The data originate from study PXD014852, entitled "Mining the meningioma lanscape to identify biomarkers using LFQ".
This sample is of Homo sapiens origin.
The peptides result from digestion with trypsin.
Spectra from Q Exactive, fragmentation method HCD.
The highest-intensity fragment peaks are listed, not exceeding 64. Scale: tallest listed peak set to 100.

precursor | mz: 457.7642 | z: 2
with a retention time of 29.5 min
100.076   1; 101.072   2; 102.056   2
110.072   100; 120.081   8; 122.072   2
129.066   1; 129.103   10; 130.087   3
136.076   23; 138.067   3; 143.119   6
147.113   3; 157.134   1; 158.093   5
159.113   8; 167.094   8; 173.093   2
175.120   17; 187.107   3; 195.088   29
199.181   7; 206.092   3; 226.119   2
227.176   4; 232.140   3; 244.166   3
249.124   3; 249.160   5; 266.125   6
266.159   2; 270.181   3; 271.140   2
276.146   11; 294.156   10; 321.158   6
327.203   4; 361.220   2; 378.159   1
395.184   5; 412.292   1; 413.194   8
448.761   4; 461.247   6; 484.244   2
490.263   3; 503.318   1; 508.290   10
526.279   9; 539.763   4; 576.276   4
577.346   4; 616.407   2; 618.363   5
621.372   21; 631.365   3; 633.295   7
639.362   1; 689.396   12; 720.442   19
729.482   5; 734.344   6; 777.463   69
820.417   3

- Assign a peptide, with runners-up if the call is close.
  HGVLGLYR
Estimated confidence: near certain

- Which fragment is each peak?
  110.07 = imm. H, 777.46 = y7, 195.09 = b2, 136.08 = imm. Y, 621.37 = y5, 720.44 = y6, 175.12 = y1, 276.15 = b3-H2O, 294.16 = b3, 508.29 = y4, 167.09 = a2, 321.16 = y2-NH3, 158.09 = y1-NH3, 448.76 = precursor-H2O 2+, 327.20 = GVLG internal, 577.35 = b6, 270.18 = GVL internal, 266.16 = a3

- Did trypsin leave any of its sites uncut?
  Zero missed sites.

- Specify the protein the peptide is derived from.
  Tricarboxylate transport protein, mitochondrial (SLC25A1, P53007), residues 78 to 85.